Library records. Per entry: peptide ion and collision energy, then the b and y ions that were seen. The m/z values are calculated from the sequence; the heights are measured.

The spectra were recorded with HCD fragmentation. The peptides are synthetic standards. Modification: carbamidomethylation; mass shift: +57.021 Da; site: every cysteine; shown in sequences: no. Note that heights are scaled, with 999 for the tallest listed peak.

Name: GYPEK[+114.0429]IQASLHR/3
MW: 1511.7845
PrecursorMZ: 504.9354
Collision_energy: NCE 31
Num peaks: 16
175.119 100 y(1)
221.092 80 b(2)
256.651 30 y(4)++
292.169 40 y(5)++
312.178 90 y(2)
356.198 20 y(6)++
425.262 80 y(3)
512.294 180 y(4)
533.809 90 y(8)++
583.331 290 y(5)
598.331 60 y(9)++
646.857 999 y(10)++
711.390 180 y(6)
824.474 110 y(7)
1066.612 40 y(8)
1195.654 10 y(9)

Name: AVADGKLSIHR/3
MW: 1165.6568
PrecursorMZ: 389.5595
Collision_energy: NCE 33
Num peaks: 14
171.113 200 b(2)
175.119 440 y(1)
312.178 190 y(2)
377.240 60 y(6)++
405.751 240 y(7)++
425.262 140 y(3)
463.264 140 y(8)++
498.783 190 y(9)++
512.294 879 y(4)
548.317 20 y(10)++
625.378 999 y(5)
753.473 50 y(6)
810.494 130 y(7)
925.521 50 y(8)

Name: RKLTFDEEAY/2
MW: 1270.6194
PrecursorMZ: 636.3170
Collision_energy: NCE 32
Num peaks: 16
182.081 999 y(1)
253.118 509 y(2)
285.203 60 b(2)
323.705 20 b(5)++
381.219 390 b(6)++
382.161 20 y(3)
398.287 130 b(3)
445.740 240 b(7)++
499.335 130 b(4)
510.261 539 b(8)++
545.780 380 b(9)++
646.404 200 b(5)
761.430 659 b(6)
890.473 490 b(7)
1019.516 679 b(8)
1090.553 300 b(9)